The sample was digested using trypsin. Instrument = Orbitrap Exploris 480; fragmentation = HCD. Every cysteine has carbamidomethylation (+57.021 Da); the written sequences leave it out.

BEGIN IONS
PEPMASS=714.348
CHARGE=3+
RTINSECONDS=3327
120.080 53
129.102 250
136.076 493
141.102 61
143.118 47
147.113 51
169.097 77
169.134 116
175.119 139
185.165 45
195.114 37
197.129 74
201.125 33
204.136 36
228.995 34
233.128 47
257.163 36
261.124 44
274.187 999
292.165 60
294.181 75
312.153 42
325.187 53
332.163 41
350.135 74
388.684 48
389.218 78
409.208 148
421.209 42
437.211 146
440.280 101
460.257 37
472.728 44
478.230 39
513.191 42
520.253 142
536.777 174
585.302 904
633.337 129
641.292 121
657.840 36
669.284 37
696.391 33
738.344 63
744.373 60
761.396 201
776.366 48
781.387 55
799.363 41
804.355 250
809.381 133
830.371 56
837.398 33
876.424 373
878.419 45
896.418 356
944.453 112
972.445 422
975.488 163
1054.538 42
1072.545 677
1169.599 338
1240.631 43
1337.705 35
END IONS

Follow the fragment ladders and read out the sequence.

The precursor's neutral mass is 2140.022 Da, given m/z 714.348 and charge 3+.

y series from the C-terminal end, starting value H2O + H+ (19.018):
y1 175.119: +156.101 = R
y2 274.187: +99.068 = V
y3 389.218: +115.031 = D
y4 520.253: +131.035 = M
y5 633.337: +113.084 = L/I
y6 761.396: +128.059 = Q
y7 876.424: +115.028 = D
y8 975.488: +99.064 = V
y9 1072.545: +97.057 = P
y10 1169.599: +97.054 = P
y11 1240.631: +71.032 = A
What is left from the last y ion to MH+: 900.40 = a gap, left open

From the N-terminus, the b series, with one proton (1.007) as its origin:
b2 292.165: +291.158 = a gap that fits K + Y (order open)
b3 421.209: +129.044 = E
b4 478.230: +57.021 = G
b5 641.292: +163.062 = Y
b6 804.355: +163.063 = Y
b8 972.445: +168.090 = a gap that fits A + P (order open)

Between the cleavages of b 804.355 and y 1240.631, by the precursor mass: 97.05 = P

The steps fix <291.158>EGYYPAPPVDQLMDVR, where a mass stands for residues that they leave open. Leu and Ile weigh the same, so both are written L.

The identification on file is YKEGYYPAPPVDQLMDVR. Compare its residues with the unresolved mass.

291.158 Da is YK, whose residues add up to 291.158.
The peptide's calculated mass is 2140.030 Da.

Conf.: almost certain, 99%
Peak identities: 136.08 is imm Y, 141.10 is internal PA-CO, 169.10 is internal PA, 169.13 is internal PV-CO, 175.12 is y1, 195.11 is internal PP, 197.13 is internal PV, 233.13 is internal YP-CO, 257.16 is y2-NH3, 261.12 is internal YP, 274.19 is y2, 292.17 is b2, 294.18 is internal PPV, 312.15 is internal PVD, 350.14 is internal EGY, 389.22 is y3, 409.21 is internal PPVD, 421.21 is b3, 478.23 is b4, 520.25 is y4, 536.78 is y9^2+, 585.30 is y10^2+, 633.34 is y5, 641.29 is b5, 744.37 is y6-NH3, 761.40 is y6, 776.37 is a6, 804.36 is b6, 876.42 is y7, 944.45 is a8, 972.45 is b8, 975.49 is y8, 1054.54 is y9-H2O, 1072.55 is y9, 1169.60 is y10, 1240.63 is y11